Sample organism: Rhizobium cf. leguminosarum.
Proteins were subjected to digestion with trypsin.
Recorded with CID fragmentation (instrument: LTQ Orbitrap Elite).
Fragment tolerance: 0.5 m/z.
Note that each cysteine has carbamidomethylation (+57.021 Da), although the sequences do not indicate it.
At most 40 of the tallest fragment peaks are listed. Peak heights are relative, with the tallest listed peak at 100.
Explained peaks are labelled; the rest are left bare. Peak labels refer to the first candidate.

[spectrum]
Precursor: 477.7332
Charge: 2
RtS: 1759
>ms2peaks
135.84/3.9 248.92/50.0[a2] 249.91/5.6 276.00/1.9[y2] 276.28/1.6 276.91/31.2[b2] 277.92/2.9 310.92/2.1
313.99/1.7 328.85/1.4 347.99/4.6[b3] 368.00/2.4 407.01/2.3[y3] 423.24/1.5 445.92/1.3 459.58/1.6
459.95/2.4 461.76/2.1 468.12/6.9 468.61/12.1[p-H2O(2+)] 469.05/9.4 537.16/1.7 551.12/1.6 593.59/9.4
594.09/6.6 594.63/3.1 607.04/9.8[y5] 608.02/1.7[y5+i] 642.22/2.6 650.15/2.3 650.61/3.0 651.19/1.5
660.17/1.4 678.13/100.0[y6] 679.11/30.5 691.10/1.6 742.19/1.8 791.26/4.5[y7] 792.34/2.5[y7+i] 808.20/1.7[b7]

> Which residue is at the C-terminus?
Residue: lysine (K).

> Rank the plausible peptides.
YLAEAMEK [99%]

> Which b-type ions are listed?
b2, b3 and b7.

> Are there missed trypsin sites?
None were missed.

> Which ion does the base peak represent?
The peak at m/z 678.13 comes from y6, that is, the last 6 residues (AEAMEK), charge 1+.

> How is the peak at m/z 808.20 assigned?
The m/z 808.20 peak is b7, meaning the first 7 residues (YLAEAME), charge 1+.